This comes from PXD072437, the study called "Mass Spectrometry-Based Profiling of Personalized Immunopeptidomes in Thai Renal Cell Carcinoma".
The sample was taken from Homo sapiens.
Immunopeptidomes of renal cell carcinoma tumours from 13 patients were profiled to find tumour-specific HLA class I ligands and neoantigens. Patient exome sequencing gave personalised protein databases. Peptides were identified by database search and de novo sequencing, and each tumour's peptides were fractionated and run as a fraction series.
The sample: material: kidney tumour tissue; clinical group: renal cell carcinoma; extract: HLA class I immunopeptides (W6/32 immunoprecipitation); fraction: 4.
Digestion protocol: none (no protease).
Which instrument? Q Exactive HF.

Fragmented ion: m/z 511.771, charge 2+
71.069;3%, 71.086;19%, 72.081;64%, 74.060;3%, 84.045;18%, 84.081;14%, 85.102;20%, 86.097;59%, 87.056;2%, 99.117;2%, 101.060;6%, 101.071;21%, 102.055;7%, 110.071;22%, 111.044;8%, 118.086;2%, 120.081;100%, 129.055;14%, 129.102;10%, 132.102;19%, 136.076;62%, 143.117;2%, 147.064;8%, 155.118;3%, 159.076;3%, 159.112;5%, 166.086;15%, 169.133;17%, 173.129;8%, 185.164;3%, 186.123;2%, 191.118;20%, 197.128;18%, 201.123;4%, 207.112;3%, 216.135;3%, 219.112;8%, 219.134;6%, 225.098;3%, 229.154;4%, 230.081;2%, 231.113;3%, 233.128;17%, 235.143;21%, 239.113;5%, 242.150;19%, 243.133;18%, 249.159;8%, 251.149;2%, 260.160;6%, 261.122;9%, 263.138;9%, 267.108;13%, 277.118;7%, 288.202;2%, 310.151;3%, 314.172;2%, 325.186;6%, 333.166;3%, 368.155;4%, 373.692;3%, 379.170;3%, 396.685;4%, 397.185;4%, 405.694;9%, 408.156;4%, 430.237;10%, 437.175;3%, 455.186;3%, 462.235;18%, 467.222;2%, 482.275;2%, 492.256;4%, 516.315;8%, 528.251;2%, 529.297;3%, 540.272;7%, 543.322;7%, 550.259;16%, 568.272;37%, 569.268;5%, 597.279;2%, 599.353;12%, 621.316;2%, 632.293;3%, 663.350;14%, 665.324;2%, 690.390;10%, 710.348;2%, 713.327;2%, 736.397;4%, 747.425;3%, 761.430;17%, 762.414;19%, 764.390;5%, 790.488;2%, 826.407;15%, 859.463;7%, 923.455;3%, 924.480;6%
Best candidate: VPYM(+15.99)VERI
Probability correct: 99%
Modified residues: oxidation on M4; Theoretical neutral mass: 1021.5267 Da; Explained intensity: 36%; Cleavages seen: 6 of 7; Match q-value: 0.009; Protein's organism: Homo sapiens; Observed mass: 1021.527 Da
Peak identities: 72.081: immonium V, 84.045: immonium E-H2O, 86.097: immonium L/I, 102.055: immonium E, 132.102: y(1), 136.076: immonium Y, 169.133: a(2), 197.128: b(2), 288.202: y(2), 408.156: int. PYM(+15.99), 430.237: y(7)-CH4SO 2+, 462.235: y(7) 2+, 516.315: y(4), 599.353: y(5)-CH4SO, 663.350: y(5), 762.414: y(6)-CH4SO, 826.407: y(6), 859.463: y(7)-CH4SO, 923.455: y(7)